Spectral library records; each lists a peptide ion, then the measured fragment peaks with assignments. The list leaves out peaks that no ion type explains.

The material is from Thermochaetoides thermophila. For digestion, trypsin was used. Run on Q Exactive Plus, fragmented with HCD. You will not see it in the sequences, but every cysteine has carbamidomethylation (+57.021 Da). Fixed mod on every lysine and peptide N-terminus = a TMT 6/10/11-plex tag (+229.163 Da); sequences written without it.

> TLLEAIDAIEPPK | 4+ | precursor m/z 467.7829
102.055(117) <immonium E>
157.133(71) <internal-AI-CO>
185.128(55) <internal-AI>
187.071(38) <internal-DA>
229.118(101) <internal-ID>
230.170(77) <whole tag>
237.168(172) <y2(2+)>
243.134(42) <internal-LE>
285.694(528) <y3(2+)>
300.155(220) <internal-AID>
331.217(105) <b1>
371.192(60) <internal-AIDA>
376.275(390) <y1>
416.307(43) <a2>
429.197(52) <internal-EAID>
444.301(430) <b2>
473.328(999) <y2>
529.391(30) <a3>
557.385(345) <b3>
570.381(495) <y3>
658.435(31) <a4>
681.413(119) <y4-H2O>
686.428(486) <b4>
699.424(56) <y4>
739.456(28) <b5-H2O>
757.465(448) <b5>
870.550(28) <b6>
985.577(119) <b7>
1056.615(89) <b8>
Estimated confidence: 99%

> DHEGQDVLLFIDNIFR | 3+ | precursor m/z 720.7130
120.080(28) <immonium F>
175.118(29) <y1>
233.164(33) <internal-LF-CO>
261.159(16) <internal-LF>
306.151(27) <b3(2+)>
322.186(19) <y2>
334.662(31) <b4(2+)>
345.195(16) <b1>
398.692(85) <b5(2+)>
447.200(45) <b6-H2O(2+)>
447.693(53) <b6-NH3(2+)>
456.205(999) <b6(2+)>
482.255(64) <b2>
496.734(18) <b7-H2O(2+)>
497.228(18) <b7-NH3(2+)>
505.739(356) <b7(2+)>
549.313(141) <y4>
562.281(123) <b8(2+)>
611.297(56) <b3>
618.823(21) <b9(2+)>
664.340(122) <y5>
668.318(45) <b4>
777.424(182) <y6>
796.377(24) <b5>
911.403(134) <b6>
924.492(416) <y7>
1010.472(65) <b7>
1037.575(297) <y8>
1123.557(41) <b8>
1150.659(176) <y9>
1249.728(23) <y10>
1364.754(20) <y11>
Estimated confidence: 99%